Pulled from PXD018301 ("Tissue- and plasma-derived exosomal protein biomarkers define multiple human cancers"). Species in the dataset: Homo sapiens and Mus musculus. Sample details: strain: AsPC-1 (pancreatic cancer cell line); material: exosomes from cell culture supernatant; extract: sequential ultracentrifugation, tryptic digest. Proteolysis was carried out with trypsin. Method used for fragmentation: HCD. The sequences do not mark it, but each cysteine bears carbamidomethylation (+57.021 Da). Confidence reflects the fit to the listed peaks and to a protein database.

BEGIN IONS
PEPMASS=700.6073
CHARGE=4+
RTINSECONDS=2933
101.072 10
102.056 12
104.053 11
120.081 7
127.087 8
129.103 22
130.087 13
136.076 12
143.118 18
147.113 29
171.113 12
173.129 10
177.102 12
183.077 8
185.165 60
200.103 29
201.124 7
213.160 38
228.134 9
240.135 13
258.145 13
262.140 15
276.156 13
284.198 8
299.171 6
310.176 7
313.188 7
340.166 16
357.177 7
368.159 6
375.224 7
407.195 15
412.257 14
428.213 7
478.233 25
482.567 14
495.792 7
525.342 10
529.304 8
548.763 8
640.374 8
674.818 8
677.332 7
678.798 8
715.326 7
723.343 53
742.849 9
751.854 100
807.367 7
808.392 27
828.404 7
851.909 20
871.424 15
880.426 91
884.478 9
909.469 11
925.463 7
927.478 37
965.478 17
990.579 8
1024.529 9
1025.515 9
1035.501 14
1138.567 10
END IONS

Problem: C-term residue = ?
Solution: The residue is lysine (K).

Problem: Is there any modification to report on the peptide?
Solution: No modification to report.

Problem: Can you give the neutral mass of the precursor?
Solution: Neutral mass: 2798.400 Da; formula: (m/z − 1.00728) × 4.

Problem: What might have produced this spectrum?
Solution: LVAQLDTEGIGSLGPGYEDRHIAMEK [secure]

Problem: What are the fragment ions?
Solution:
y1 +K 147.11
y2 +E 276.16
y3 +M 407.20
y4 +A 478.23
y7 +RHI 884.48
y11^2 674.82
y12^2 +P 723.34
y12^3 482.57
y13^2 +G 751.85
y14^2 +L 808.39
y15^2 +S 851.91
y16^2 +G 880.43
y18^2 +GI 965.48
b2 +LV 213.16
b3 +A 284.20
b4 +Q 412.26
b5 +L 525.34
b6 +D 640.37
b9 +TEG 927.48
y1-18 129.10
y1-17 130.09
y2-18 258.15
y13-18^2 742.85
y16-18^2 871.42
b9-18 909.47
a2 185.17
internal VA-28 143.12
internal VA 171.11
internal SL-28 173.13
internal AQ 200.10
internal SL 201.12
internal GIG 228.13
internal VAQ 299.17
internal AQL 313.19
internal QLD 357.18
internal AQLD 428.21
immonium Q 101.07
immonium E 102.06
immonium M 104.05
immonium Y 136.08

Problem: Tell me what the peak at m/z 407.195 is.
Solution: mz=407.195; ion=y3; description=the last 3 residues (MEK), charge 1+

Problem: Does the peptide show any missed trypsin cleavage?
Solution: missed=1; after R20.

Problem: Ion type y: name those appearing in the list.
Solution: y1, y2, y3, y4, y7, y11, y12, y13, y14, y15, y16 and y18.